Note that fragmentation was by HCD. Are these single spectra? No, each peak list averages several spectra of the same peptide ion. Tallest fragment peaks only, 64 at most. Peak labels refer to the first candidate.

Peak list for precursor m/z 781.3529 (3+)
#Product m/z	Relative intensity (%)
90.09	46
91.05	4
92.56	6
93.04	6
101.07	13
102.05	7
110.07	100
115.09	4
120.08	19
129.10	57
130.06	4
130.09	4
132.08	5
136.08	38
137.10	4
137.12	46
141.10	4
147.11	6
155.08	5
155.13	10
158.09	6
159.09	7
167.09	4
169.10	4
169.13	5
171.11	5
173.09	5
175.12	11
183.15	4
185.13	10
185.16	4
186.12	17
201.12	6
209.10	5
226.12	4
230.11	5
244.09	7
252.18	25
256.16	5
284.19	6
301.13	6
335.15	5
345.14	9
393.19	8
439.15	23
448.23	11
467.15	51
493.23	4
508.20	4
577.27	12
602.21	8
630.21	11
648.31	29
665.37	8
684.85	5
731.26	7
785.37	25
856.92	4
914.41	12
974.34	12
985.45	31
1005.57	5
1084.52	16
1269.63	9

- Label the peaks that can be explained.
  101.07 (Imm-Q), 102.05 (Imm-E), 110.07 (Imm-H), 136.08 (Imm-Y), 158.09 (y1-NH3), 159.09 (Imm-W), 171.11 (int(VA)), 175.12 (y1), 186.12 (int(GK)), 209.10 (int(HA)), 230.11 (int(TQ)), 244.09 (int(QD)), 301.13 (int(HY)), 335.15 (y3), 345.14 (int(TQD)), 393.19 (y7++), 439.15 (a3), 448.23 (y4), 467.15 (b3), 493.23 (y9++), 508.20 (int(YTQD)), 577.27 (y5), 602.21 (a4), 630.21 (b4), 648.31 (y6), 684.85 (y13++), 731.26 (b5), 785.37 (y7), 856.92 (y16++), 914.41 (y8), 974.34 (b7), 985.45 (y9), 1084.52 (y10), 1269.63 (y12)

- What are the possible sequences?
    C[Pyro-carbamidomethyl]WHYTQDVGKVAEHAEICGR | confident

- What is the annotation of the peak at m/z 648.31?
  Peak at m/z 648.31, assigned y6: the last 6 residues (AEICGR), charge 1+.

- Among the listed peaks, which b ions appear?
  b3, b4, b5 and b7.

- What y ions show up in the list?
  y1, y3, y4, y5, y6, y7, y8, y9, y10, y12, y13 and y16.